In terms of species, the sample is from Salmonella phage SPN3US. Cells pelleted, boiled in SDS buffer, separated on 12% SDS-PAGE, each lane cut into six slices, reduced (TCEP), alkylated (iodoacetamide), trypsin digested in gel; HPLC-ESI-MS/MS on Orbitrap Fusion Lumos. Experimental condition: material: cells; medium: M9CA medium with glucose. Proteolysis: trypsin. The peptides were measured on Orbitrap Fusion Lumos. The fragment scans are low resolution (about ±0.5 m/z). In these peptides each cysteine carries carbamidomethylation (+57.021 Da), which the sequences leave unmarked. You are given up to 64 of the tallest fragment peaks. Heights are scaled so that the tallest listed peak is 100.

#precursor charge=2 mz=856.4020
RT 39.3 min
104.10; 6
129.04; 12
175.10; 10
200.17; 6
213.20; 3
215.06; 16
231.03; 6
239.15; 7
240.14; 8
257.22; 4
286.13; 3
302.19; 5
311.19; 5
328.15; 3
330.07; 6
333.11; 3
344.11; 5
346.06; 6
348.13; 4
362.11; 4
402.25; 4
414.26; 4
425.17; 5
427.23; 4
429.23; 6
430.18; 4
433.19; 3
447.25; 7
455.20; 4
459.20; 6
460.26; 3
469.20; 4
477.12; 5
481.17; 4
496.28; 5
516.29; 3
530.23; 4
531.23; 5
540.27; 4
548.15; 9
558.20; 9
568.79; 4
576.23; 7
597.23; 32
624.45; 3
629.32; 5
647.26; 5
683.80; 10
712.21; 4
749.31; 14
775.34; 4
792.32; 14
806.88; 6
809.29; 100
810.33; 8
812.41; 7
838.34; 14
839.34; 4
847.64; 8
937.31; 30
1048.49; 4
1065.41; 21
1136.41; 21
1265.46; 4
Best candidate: VDMTEAQKPDTASYR (almost certain)
PTMs: none; Elemental formula: C71H114N20O27S; Calculated mass: 1710.7883 Da; Intensity explained: 68%; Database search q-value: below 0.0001; Residues whose order the peaks leave open: S13-Y14
Identified fragments: 104.10 is immonium M, 175.10 is y1, 215.06 is b2, 328.15 is b3-H2O, 346.06 is b3, 425.17 is y3, 429.23 is b4-H2O, 447.25 is b4, 469.20 is y8++, 496.28 is y4, 548.15 is a5, 558.20 is b5-H2O, 568.79 is y10++, 576.23 is b5, 597.23 is y5, 629.32 is b6-H2O, 647.26 is b6, 683.80 is y12++, 712.21 is y6, 749.31 is y13++, 775.34 is b7, 792.32 is y7-NH3, 806.88 is y14++, 809.29 is y7, 810.33 is y7 isotope, 937.31 is y8, 1048.49 is y9-NH3, 1065.41 is y9, 1136.41 is y10, 1265.46 is y11